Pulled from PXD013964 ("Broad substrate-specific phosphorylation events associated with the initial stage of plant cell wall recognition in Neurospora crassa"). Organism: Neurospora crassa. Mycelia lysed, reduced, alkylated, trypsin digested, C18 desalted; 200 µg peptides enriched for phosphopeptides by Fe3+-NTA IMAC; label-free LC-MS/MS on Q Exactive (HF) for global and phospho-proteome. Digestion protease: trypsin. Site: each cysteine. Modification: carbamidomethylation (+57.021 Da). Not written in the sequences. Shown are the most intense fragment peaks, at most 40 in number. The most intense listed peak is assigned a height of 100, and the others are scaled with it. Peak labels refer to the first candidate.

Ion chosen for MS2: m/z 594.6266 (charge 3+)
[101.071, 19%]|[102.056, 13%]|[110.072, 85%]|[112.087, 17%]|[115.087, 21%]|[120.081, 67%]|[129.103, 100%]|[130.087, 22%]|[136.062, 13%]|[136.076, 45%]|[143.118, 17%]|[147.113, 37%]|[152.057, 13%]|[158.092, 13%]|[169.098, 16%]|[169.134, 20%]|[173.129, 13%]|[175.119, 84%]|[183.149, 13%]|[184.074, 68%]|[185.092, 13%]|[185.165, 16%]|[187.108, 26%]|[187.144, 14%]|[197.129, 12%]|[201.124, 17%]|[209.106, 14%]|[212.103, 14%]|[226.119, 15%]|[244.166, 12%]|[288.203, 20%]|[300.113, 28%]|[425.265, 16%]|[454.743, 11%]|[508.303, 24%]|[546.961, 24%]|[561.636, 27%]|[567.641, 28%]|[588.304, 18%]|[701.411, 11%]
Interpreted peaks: [(147.113, "y1"), (588.304, "b5"), (129.103, "y1-H2O"), (130.087, "y1-NH3"), (201.124, "y2-NH3"), (197.129, "b2-H2O"), (187.144, "a2"), (102.056, "imm. E")]
Plausible peptides:
- TIIEMLADEM(+15.99)GDKTAK: 0.55
- TIIEM(+15.99)LADEMGDKTAK: 0.05
Localization is not certain.
Measured neutral mass: 1780.858 Da